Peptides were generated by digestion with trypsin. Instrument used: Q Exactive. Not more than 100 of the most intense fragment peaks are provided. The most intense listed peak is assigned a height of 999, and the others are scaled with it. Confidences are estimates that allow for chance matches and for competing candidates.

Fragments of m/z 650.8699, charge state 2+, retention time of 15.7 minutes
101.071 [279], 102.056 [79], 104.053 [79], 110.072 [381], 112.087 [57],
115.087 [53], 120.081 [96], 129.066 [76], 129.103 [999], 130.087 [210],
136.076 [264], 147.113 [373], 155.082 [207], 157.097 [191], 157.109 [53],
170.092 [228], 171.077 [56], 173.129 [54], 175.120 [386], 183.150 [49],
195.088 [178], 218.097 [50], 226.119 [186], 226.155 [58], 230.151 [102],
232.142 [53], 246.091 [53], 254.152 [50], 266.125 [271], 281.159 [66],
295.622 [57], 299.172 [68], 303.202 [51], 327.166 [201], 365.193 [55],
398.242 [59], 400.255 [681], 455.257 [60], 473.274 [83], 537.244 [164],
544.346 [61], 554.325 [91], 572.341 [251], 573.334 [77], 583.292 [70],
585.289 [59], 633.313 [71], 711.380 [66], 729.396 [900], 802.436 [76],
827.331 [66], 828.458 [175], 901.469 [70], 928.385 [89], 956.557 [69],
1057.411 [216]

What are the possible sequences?
VGSTKVPMTPGVK
Confidence: 99%

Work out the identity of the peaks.
y1: 147.11
y3: 303.20
y4: 400.26
y7: 729.40
y8: 828.46
y9: 956.56
b2: 157.10
b5: 473.27
b6: 572.34
y1-NH3: 130.09
y7-H2O: 711.38
b3-H2O: 226.12
b4-H2O: 327.17
b5-H2O: 455.26
b6-H2O: 554.33
a2: 129.10
a6: 544.35
internal-PG: 155.08
internal-TK: 230.15
internal-PGV: 254.15
internal-PMTPGV: 583.29
immonium M: 104.05

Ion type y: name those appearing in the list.
y1, y3, y4, y7, y8 and y9.

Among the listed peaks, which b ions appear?
b2, b5 and b6.

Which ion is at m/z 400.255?
m/z 400.255 = y4; the last 4 residues (PGVK), charge 1+.

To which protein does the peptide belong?
Sarcoplasmic/endoplasmic reticulum calcium ATPase 2 (Atp2a2, O55143), residues 529 to 541.